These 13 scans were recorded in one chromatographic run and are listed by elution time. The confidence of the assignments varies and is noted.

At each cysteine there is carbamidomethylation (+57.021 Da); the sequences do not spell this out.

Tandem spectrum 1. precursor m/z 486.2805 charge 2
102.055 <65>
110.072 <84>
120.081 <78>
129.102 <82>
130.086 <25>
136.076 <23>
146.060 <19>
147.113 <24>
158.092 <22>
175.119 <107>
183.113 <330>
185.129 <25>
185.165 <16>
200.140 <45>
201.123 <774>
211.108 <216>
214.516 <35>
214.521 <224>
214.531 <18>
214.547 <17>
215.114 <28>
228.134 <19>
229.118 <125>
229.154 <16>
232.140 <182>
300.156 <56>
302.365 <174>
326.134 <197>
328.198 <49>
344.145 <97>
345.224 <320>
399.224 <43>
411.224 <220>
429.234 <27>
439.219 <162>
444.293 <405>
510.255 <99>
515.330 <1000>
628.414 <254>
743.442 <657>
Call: EVDIAVIGR (confidence 0.99)
Calculated mass: 970.5447 Da
Error: +1.7 ppm
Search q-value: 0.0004
Identified fragments: 102.055 = a1; 158.092 = y1-NH3; 175.119 = y1; 185.129 = internal-IA; 201.123 = a2; 211.108 = b2-H2O; 215.114 = y2-NH3; 229.118 = b2; 232.140 = y2; 300.156 = internal-DIA; 326.134 = b3-H2O; 328.198 = y3-NH3; 344.145 = b3; 345.224 = y3; 399.224 = internal-VDIA; 439.219 = b4-H2O; 444.293 = y4; 510.255 = b5-H2O; 515.330 = y5; 628.414 = y6; 743.442 = y7

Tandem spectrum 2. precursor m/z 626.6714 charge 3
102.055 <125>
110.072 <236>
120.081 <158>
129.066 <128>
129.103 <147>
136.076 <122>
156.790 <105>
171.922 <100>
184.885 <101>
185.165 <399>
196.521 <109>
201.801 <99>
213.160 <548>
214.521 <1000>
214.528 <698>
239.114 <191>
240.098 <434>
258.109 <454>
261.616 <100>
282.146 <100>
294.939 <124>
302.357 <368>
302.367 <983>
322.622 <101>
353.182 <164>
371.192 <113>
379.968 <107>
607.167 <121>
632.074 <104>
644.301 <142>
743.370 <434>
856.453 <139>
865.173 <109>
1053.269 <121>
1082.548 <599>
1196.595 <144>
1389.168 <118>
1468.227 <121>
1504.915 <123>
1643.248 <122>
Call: EQIVIVNPEIVSSHGEK (confidence 0.90)
Calculated mass: 1876.9894 Da
Error: +1.6 ppm
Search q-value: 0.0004
Identified fragments: 102.055 = a1; 110.072 = immonium H; 129.103 = y1-H2O; 240.098 = b2-H2O; 258.109 = b2; 353.182 = b3-H2O; 371.192 = b3; 644.301 = y6; 743.370 = y7; 856.453 = y8; 1082.548 = y10; 1196.595 = y11

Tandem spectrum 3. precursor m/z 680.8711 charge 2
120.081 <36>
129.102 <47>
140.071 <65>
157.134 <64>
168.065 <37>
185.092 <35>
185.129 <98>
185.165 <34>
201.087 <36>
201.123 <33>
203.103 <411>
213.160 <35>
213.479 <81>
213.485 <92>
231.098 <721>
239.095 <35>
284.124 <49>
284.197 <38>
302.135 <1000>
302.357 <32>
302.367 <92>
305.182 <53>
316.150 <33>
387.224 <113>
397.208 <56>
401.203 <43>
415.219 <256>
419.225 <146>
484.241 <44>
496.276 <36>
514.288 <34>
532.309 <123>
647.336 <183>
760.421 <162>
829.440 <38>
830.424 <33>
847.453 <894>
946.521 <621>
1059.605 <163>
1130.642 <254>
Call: TEALVSIDINSAK (confidence 0.99)
Calculated mass: 1359.7246 Da
Error: +2.3 ppm
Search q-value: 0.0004
Identified fragments: 129.102 = y1-H2O; 157.134 = internal-AL-CO; 185.129 = internal-AL; 185.165 = internal-LV-CO; 201.087 = internal-EA; 201.123 = y2-NH3; 203.103 = a2; 213.160 = internal-LV; 231.098 = b2; 284.124 = b3-H2O; 284.197 = internal-ALV; 302.135 = b3; 305.182 = y3; 316.150 = internal-SID; 387.224 = a4; 397.208 = b4-H2O; 415.219 = b4; 419.225 = y4; 496.276 = b5-H2O; 514.288 = b5; 532.309 = y5; 647.336 = y6; 760.421 = y7; 830.424 = y8-NH3; 847.453 = y8; 946.521 = y9; 1059.605 = y10; 1130.642 = y11

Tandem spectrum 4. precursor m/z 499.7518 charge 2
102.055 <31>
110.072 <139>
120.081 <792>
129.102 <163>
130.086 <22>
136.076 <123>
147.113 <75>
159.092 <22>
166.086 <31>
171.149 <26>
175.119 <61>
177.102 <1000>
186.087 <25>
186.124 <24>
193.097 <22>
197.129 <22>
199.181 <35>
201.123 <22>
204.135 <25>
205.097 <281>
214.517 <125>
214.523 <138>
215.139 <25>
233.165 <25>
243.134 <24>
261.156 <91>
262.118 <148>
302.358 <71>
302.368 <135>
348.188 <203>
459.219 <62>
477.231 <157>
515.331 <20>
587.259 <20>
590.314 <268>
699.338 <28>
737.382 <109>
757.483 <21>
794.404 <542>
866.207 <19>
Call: GFGFLESGGK (confidence 0.99)
Calculated mass: 997.4869 Da
Error: +2.2 ppm
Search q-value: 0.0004
Identified fragments: 102.055 = immonium E; 120.081 = immonium F; 129.102 = y1-H2O; 130.086 = y1-NH3; 147.113 = y1; 177.102 = a2; 186.124 = y2-H2O; 204.135 = y2; 205.097 = b2; 215.139 = internal-LE-CO; 243.134 = internal-LE; 261.156 = y3; 262.118 = b3; 348.188 = y4; 459.219 = y5-H2O; 477.231 = y5; 590.314 = y6; 737.382 = y7; 794.404 = y8

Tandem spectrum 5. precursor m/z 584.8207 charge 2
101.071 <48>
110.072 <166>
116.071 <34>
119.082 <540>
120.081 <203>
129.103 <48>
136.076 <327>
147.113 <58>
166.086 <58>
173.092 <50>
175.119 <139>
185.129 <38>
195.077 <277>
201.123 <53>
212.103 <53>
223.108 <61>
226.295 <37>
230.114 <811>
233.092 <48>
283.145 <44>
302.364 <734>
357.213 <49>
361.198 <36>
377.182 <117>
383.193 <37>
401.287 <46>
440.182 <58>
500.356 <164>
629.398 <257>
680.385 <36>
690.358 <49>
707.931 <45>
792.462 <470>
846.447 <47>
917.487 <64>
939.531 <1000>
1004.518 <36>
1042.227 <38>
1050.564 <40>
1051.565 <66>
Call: TQFYEVILR (confidence 0.99)
Calculated mass: 1167.6288 Da
Error: -1.7 ppm
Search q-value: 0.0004
Identified fragments: 101.071 = immonium Q; 120.081 = immonium F; 136.076 = immonium Y; 175.119 = y1; 212.103 = b2-H2O; 230.114 = b2; 377.182 = b3; 401.287 = y3; 440.182 = internal-FYE; 500.356 = y4; 629.398 = y5; 792.462 = y6; 939.531 = y7; 1050.564 = y8-NH3

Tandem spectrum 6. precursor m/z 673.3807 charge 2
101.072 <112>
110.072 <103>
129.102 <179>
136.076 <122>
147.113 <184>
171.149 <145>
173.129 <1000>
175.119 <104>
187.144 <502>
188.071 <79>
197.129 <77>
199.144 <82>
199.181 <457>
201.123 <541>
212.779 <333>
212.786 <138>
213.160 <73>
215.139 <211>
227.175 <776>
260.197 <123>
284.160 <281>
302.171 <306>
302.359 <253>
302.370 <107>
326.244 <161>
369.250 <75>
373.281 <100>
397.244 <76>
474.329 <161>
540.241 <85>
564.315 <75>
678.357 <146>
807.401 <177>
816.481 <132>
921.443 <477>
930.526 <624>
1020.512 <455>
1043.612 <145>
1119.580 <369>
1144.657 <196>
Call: LLVVNENFELR (confidence 0.99)
Calculated mass: 1344.7402 Da
Error: +5.0 ppm
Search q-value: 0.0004
Identified fragments: 175.119 = y1; 199.181 = a2; 227.175 = b2; 326.244 = b3; 564.315 = y4; 678.357 = y5; 807.401 = y6; 921.443 = y7; 1020.512 = y8; 1119.580 = y9

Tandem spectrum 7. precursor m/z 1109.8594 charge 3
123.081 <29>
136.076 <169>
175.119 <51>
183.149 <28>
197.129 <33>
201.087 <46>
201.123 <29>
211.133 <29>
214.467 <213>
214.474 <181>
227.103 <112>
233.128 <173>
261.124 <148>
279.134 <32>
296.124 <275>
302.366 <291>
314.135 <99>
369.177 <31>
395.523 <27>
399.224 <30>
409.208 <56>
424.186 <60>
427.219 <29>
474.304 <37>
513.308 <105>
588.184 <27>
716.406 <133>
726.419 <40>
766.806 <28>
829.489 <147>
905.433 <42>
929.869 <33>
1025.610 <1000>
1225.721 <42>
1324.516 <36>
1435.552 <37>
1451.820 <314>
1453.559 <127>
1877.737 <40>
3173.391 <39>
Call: EAVSM[Oxidation]TMEHEYEPYYPESLPVINQSLVR (confidence 0.45); alternatively EAVSMTM[Oxidation]EHEYEPYYPESLPVINQSLVR (confidence 0.45)
The fragments leave the site open.
Identified fragments, taking the likeliest candidate: 136.076 = immonium Y; 175.119 = y1; 197.129 = internal-PV; 201.087 = b2; 201.123 = internal-SL; 227.103 = internal-EP; 233.128 = internal-PY-CO; 261.124 = internal-PY; 296.124 = internal-PES-H2O; 314.135 = internal-PES; 369.177 = b4-H2O; 424.186 = internal-PYY; 427.219 = internal-PESL; 474.304 = y4; 513.308 = y9^2; 716.406 = y6; 726.419 = y13^2; 766.806 = b13-H2O^2; 829.489 = y7; 929.869 = b15-H2O^2; 1025.610 = y9; 1225.721 = y11; 1324.516 = b11; 1435.552 = b12-H2O; 1451.820 = y13; 1453.559 = b12

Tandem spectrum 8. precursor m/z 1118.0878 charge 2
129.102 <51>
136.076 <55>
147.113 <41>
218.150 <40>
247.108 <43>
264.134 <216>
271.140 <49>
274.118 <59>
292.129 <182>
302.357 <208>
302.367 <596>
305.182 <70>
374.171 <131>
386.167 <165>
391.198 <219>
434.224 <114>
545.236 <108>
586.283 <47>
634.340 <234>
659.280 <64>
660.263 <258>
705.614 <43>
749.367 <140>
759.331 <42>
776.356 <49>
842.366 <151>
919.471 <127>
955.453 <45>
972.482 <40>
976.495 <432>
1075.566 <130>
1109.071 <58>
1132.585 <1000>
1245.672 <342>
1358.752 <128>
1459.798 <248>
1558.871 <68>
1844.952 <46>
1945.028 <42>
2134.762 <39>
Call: QYVGNDVTLIGVGGIDSLESAK (confidence 0.90)
Calculated mass: 2234.1430 Da
Error: +8.1 ppm
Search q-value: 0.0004
Identified fragments: 129.102 = y1-H2O; 136.076 = immonium Y; 147.113 = y1; 218.150 = y2; 264.134 = a2; 271.140 = internal-VGN; 274.118 = b2-H2O; 292.129 = b2; 305.182 = y3; 374.171 = b3-NH3; 386.167 = internal-VGND; 391.198 = b3; 434.224 = y4; 545.236 = b5-NH3; 634.340 = y6; 659.280 = b6-H2O; 660.263 = b6-NH3; 749.367 = y7; 759.331 = b7-NH3; 776.356 = b7; 919.471 = y9; 972.482 = b9-H2O; 976.495 = y10; 1075.566 = y11; 1109.071 = parent-H2O^2; 1132.585 = y12; 1245.672 = y13; 1358.752 = y14; 1459.798 = y15; 1558.871 = y16; 1844.952 = y19

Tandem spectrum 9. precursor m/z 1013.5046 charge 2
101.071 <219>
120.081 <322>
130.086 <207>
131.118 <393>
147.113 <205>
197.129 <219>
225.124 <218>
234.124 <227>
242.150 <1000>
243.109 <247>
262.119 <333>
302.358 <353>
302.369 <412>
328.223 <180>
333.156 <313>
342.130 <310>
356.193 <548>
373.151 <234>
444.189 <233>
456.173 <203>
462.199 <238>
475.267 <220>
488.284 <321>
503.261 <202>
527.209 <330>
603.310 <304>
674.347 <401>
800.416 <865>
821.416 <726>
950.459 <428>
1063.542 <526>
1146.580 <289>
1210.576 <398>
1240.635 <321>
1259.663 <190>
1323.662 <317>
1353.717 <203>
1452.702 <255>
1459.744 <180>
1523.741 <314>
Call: LQNFAELM[Oxidation]LEFADNQVK (confidence 0.99)
Calculated mass: 2024.9877 Da
Error: +3.4 ppm
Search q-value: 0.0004
Identified fragments: 101.071 = immonium Q; 120.081 = immonium F; 130.086 = y1-NH3; 147.113 = y1; 225.124 = b2-NH3; 234.124 = internal-NF-CO; 242.150 = b2; 243.109 = internal-QN; 262.119 = internal-NF; 333.156 = internal-NFA; 356.193 = b3; 462.199 = internal-NFAE; 475.267 = a4; 488.284 = y4; 503.261 = b4; 603.310 = y5; 674.347 = y6; 821.416 = y7; 950.459 = y8; 1063.542 = y9; 1146.580 = y10-CH4SO; 1210.576 = y10; 1259.663 = y11-CH4SO; 1323.662 = y11; 1452.702 = y12; 1459.744 = y13-CH4SO; 1523.741 = y13

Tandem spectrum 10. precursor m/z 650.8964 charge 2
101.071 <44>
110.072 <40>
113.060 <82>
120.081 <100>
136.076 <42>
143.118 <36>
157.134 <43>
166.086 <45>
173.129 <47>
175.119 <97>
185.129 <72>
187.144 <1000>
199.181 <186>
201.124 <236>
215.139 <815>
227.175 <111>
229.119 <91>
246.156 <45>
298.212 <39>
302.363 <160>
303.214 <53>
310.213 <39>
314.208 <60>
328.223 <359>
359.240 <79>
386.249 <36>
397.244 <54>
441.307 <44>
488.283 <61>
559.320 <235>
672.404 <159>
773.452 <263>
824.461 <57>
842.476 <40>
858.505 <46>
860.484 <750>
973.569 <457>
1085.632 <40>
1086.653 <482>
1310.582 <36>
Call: TILLSTIAEIAR (confidence 0.99)
Calculated mass: 1299.7762 Da
Error: +1.6 ppm
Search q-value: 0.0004
Identified fragments: 157.134 = internal-IA-CO; 173.129 = internal-LS-CO; 175.119 = y1; 185.129 = internal-IA; 187.144 = a2; 199.181 = internal-IL-CO; 201.124 = internal-LS; 215.139 = b2; 227.175 = internal-IL; 246.156 = y2; 310.213 = b3-H2O; 314.208 = internal-LLS; 328.223 = b3; 359.240 = y3; 441.307 = b4; 488.283 = y4; 559.320 = y5; 672.404 = y6; 773.452 = y7; 842.476 = y8-H2O; 860.484 = y8; 973.569 = y9; 1086.653 = y10

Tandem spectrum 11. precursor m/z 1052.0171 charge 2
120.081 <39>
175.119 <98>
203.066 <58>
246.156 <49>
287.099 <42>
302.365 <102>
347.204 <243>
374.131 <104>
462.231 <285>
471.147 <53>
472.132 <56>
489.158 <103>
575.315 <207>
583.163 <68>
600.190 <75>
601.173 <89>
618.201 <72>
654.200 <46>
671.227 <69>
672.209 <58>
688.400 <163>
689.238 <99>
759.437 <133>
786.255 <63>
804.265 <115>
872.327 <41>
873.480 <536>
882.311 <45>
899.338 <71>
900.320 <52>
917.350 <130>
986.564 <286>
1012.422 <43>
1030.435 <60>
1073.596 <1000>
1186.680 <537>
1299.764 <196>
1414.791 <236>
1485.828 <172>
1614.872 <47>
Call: DSGNDEADLLSINALIDTAR (confidence 0.99)
Calculated mass: 2102.0128 Da
Error: +3.3 ppm
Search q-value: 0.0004
Identified fragments: 175.119 = y1; 203.066 = b2; 246.156 = y2; 287.099 = internal-GND; 347.204 = y3; 374.131 = b4; 462.231 = y4; 471.147 = b5-H2O; 472.132 = b5-NH3; 489.158 = b5; 575.315 = y5; 600.190 = b6-H2O; 601.173 = b6-NH3; 618.201 = b6; 671.227 = b7-H2O; 672.209 = b7-NH3; 688.400 = y6; 689.238 = b7; 759.437 = y7; 786.255 = b8-H2O; 804.265 = b8; 873.480 = y8; 899.338 = b9-H2O; 900.320 = b9-NH3; 917.350 = b9; 986.564 = y9; 1012.422 = b10-H2O; 1030.435 = b10; 1073.596 = y10; 1186.680 = y11; 1299.764 = y12; 1414.791 = y13; 1485.828 = y14; 1614.872 = y15

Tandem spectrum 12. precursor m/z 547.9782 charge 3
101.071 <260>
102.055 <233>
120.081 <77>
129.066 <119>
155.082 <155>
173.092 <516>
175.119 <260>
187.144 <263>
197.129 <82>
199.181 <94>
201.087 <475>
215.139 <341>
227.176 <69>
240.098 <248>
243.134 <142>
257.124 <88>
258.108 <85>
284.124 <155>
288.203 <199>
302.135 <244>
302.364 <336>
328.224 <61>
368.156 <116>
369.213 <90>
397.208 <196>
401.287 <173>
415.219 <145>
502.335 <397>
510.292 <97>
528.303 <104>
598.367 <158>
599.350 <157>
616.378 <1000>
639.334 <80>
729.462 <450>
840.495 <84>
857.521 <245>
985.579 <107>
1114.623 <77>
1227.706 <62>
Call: AETLLEQQLNTLLR (confidence 0.99)
Calculated mass: 1640.9097 Da
Error: +1.8 ppm
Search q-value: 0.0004
Identified fragments: 101.071 = immonium Q; 102.055 = immonium E; 173.092 = a2; 175.119 = y1; 187.144 = internal-TL-CO; 197.129 = internal-TL-H2O; 199.181 = internal-LL-CO; 201.087 = b2; 215.139 = internal-TL; 227.176 = internal-LL; 240.098 = internal-EQ-H2O; 243.134 = internal-LE; 257.124 = internal-QQ; 258.108 = internal-EQ; 284.124 = b3-H2O; 288.203 = y2; 302.135 = b3; 328.224 = internal-TLL; 397.208 = b4-H2O; 401.287 = y3; 415.219 = b4; 502.335 = y4; 510.292 = b5-H2O; 528.303 = b5; 598.367 = y5-H2O; 599.350 = y5-NH3; 616.378 = y5; 639.334 = b6-H2O; 729.462 = y6; 840.495 = y7-NH3; 857.521 = y7; 985.579 = y8; 1114.623 = y9; 1227.706 = y10

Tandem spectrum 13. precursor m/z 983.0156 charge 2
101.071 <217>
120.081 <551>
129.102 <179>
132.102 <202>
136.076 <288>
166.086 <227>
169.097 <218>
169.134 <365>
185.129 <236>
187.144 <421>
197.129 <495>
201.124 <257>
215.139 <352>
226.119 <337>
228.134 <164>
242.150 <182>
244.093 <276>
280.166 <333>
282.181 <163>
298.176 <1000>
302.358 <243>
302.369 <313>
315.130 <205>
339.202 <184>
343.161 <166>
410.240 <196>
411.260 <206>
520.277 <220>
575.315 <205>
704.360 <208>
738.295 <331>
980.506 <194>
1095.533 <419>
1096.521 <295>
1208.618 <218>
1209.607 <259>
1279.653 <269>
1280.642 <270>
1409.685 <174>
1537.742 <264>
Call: ITTIQEAIDYIESNLNK (confidence 0.90)
Calculated mass: 1964.0102 Da
Error: +3.3 ppm
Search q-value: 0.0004
Identified fragments: 101.071 = immonium Q; 129.102 = y1-H2O; 136.076 = immonium Y; 187.144 = a2; 197.129 = b2-H2O; 215.139 = b2; 298.176 = b3-H2O; 411.260 = b4-H2O; 575.315 = y5; 704.360 = y6; 980.506 = y8; 1095.533 = y9; 1208.618 = y10; 1279.653 = y11

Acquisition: Biological source: Legionella pneumophila. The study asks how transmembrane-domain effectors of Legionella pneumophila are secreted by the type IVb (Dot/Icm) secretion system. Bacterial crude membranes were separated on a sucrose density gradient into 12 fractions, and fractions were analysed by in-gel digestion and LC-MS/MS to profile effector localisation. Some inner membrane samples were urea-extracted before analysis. Enzyme: trypsin. Spectra were recorded on Q Exactive using HCD fragmentation.